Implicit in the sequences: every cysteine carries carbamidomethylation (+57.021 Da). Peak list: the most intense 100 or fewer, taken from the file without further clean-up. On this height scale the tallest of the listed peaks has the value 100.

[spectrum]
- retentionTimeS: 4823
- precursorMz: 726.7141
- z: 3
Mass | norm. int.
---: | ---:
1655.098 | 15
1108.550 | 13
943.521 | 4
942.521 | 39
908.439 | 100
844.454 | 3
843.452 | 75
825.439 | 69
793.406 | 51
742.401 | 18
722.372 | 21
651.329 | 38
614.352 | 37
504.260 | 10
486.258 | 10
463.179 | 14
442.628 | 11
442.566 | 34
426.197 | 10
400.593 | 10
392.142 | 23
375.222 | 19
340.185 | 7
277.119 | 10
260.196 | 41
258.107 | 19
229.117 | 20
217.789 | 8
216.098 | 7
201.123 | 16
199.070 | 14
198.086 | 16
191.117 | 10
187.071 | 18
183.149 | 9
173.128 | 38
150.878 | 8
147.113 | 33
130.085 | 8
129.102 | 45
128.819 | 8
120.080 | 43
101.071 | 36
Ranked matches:
* KGTVLDQTVQSIDAAFEDLK (high)
PTMs: none
Formula: C95H156N24O34
Calculated monoisotopic mass: 2177.1216 Da
Mass error: -0.5 ppm
Bonds covered: 13 of 19
Source protein: Uncharacterized protein (HMPREF9195_00429, A0AA87NTM1)
Protein positions: 915-934
Interpreted peaks: 147.113 y1, 260.196 y2, 375.222 y3, 504.260 y4, 651.329 y5, 722.372 y6, 793.406 y7, 908.439 y8, 1108.550 y10, 614.352 b6, 742.401 b7, 843.452 b8, 942.521 b9, 129.102 y1-H2O, 130.085 y1-NH3, 486.258 y4-H2O, 825.439 b8-H2O, 173.128 TV-CO internal, 187.071 DA internal, 198.086 QS-H2O internal, 201.123 TV internal, 216.098 QS internal, 229.117 LD internal, 258.107 DAA internal, 277.119 FE internal, 392.142 FED internal, 463.179 AFED internal, 101.071 Imm-Q, 120.080 Imm-F, 844.454 b8 13C, 943.521 b9 13C

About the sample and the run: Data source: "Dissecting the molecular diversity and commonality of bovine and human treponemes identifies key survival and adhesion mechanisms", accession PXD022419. Sample details: material: cell pellet. enzyme=trypsin. The instrument used was Q Exactive.